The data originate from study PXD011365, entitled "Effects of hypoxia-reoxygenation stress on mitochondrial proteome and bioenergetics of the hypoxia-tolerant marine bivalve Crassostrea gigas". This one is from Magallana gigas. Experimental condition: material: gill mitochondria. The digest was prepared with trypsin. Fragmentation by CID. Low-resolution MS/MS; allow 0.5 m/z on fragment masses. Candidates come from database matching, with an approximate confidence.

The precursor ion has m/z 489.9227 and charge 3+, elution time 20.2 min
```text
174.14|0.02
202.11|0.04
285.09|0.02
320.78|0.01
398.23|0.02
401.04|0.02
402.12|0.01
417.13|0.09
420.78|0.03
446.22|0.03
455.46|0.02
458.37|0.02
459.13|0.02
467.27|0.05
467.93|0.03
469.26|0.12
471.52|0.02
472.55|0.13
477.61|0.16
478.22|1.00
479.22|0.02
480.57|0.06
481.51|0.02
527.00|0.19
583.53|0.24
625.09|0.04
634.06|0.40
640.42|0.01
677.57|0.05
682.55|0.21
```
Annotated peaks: 202.11 is b2 | 417.13 is y11-H2O 3+ | 420.78 is y7 2+ | 477.61 is y8 2+ | 527.00 is y9 2+ | 583.53 is y10 2+ | 634.06 is y11 2+ | 677.57 is y12 2+
Match: NSTLVIAEHNNQK - very strong
Modified residues: none
Theoretical neutral mass: 1466.7478 Da
Precursor mass error: -1.0 ppm
Intensity explained: 39%
Bond coverage: 6 of 12
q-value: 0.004
Measured neutral mass: 1466.746 Da
Peptide ends: one end was not made by the enzyme